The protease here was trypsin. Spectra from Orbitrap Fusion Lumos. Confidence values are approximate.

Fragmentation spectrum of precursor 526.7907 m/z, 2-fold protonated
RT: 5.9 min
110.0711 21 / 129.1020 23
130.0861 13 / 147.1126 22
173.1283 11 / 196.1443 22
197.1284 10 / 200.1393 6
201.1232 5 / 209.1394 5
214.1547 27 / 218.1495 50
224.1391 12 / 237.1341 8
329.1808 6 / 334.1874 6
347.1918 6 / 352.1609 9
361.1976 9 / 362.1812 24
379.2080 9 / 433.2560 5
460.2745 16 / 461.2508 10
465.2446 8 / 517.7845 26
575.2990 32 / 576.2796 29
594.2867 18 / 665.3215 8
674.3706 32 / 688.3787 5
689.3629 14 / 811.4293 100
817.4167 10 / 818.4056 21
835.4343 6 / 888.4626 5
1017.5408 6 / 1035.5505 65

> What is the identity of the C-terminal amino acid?
Lysine (K).

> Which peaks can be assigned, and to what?
110.0711 [Imm-H]; 129.1020 [y1-H2O+]; 130.0861 [y1-NH3+]; 147.1126 [y1+]; 200.1393 [y2-H2O+]; 201.1232 [y2-NH3+]; 209.1394 [internal-HV-CO]; 214.1547 [a2+]; 218.1495 [y2+]; 224.1391 [b2-H2O+]; 237.1341 [internal-HV]; 329.1808 [y3-H2O+]; 347.1918 [y3+]; 352.1609 [internal-HVD]; 361.1976 [b3-H2O+]; 362.1812 [b3-NH3+]; 379.2080 [b3+]; 460.2745 [y4+]; 461.2508 [b4-NH3+]; 465.2446 [internal-IHVD]; 517.7845 [parent-H2O++]; 575.2990 [y5+]; 576.2796 [b5-NH3+]; 674.3706 [y6+]; 688.3787 [b6-H2O+]; 689.3629 [b6-NH3+]; 811.4293 [y7+]; 817.4167 [b7-H2O+]; 818.4056 [b7-NH3+]; 835.4343 [b7+]; 888.4626 [b8-H2O+]

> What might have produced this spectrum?
#1 QIHVDIEAK (0.99)

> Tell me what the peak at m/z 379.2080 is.
Assignment for m/z 379.2080: b3+, i.e. the first 3 residues (QIH), charge 1+.

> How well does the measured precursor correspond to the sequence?
The m/z calculates to 526.7904, so the error is +0.6 ppm.